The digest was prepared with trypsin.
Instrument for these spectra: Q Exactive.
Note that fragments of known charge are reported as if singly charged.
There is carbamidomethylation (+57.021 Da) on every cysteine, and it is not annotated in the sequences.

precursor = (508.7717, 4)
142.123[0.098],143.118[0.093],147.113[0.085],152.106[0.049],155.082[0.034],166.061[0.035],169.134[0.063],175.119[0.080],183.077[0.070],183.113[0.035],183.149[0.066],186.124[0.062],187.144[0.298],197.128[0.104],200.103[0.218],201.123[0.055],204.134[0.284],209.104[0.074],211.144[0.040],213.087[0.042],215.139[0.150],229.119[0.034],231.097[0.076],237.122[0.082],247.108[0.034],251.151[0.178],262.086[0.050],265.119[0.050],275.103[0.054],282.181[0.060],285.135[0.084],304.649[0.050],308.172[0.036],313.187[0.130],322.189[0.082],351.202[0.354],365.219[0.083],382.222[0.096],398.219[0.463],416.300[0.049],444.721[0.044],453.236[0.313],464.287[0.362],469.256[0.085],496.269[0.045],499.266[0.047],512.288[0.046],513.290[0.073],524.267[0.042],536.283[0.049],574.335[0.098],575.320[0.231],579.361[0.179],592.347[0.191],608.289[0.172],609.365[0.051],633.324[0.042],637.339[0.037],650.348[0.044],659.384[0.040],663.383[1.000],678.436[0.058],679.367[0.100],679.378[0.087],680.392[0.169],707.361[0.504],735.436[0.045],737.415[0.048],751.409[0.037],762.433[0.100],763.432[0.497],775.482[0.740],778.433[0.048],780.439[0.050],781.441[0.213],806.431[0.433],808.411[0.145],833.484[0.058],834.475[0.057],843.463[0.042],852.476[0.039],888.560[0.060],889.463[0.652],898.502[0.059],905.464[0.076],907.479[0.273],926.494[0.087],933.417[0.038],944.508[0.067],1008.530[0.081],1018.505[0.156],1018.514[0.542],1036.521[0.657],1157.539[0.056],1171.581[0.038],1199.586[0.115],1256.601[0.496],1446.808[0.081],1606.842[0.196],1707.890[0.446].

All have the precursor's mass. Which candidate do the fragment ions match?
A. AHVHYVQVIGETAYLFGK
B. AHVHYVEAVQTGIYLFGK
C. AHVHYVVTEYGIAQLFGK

Option C. The matched b and y ions number 9 for A, 10 for B and 17 for C.

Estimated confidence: near certain, 99%
What each peak is:
- 663.383: y6
- 1036.521: b9
- 889.463: b8-H2O
- 1018.514: b9-H2O
- 707.361: b6
- 1256.601: b11
- 806.431: b7
- 464.287: y4
- 351.202: y3
- 204.134: y2
- 907.479: b8
- 575.320: y5-NH3
- 200.103: AQ internal
- 592.347: y5
- 608.289: b5
- 313.187: IAQ internal
- 1199.586: b10
- 679.367: a6
- 147.113: y1
- 1008.530: a9
- 231.097: TE internal
- 209.104: b2
- 186.124: y2-H2O
- 833.484: y8
- 201.123: VT internal
- 304.649: b5 2+
- 778.433: a7
- 499.266: VHYV internal
- 213.087: TE-H2O internal
- 308.172: b3
- 183.113: VT-H2O internal